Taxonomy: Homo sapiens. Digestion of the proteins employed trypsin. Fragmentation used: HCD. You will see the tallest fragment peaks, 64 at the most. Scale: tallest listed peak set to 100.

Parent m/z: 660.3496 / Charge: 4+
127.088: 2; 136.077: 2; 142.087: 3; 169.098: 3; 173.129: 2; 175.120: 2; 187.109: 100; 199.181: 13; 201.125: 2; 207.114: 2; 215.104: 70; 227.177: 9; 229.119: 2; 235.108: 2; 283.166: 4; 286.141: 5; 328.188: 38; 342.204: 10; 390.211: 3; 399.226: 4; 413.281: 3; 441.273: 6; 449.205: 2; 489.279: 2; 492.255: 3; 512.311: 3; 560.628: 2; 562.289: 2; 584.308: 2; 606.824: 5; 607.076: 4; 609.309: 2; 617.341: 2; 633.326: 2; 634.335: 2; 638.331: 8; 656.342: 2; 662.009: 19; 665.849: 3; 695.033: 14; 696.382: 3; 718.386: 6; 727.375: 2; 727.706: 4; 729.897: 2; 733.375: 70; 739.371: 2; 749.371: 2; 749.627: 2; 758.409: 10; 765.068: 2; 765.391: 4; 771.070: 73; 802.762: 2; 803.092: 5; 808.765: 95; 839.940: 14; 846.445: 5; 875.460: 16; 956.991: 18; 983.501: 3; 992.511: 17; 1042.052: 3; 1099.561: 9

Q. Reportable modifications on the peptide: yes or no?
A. No, none to report.

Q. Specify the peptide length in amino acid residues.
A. Length: 23 residues.

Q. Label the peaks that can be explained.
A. y1 (175.120), y3 (390.211), y4 (489.279), y5 (617.341), y6 (718.386), y7 (846.445), y8 (983.501), y8^2 (492.255), y10^2 (609.309), y11^2 (665.849), y12^2 (729.897), y13^2 (758.409), y14^2 (839.940), y15^2 (875.460), y16^2 (956.991), y16^3 (638.331), y17^2 (992.511), y17^3 (662.009), y18^2 (1042.052), y18^3 (695.033), y19^2 (1099.561), y19^3 (733.375), y20^3 (771.070), y21^3 (808.765), y21^4 (606.824), b2 (215.104), b3 (328.188), b4 (441.273), a2 (187.109), a4 (413.281), internal LS-CO (173.129), internal LL-CO (199.181), internal LS (201.125), internal AY-CO (207.114), internal LL (227.177), internal LD (229.119), internal AY (235.108), internal DVA (286.141), internal LLD (342.204), internal LDVA (399.226), internal DVAY (449.205), imm. Y (136.077), y21^4 iso1 (607.076)

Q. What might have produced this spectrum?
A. DVLLDVAYAYGKLSFHQTQVSQR (0.99)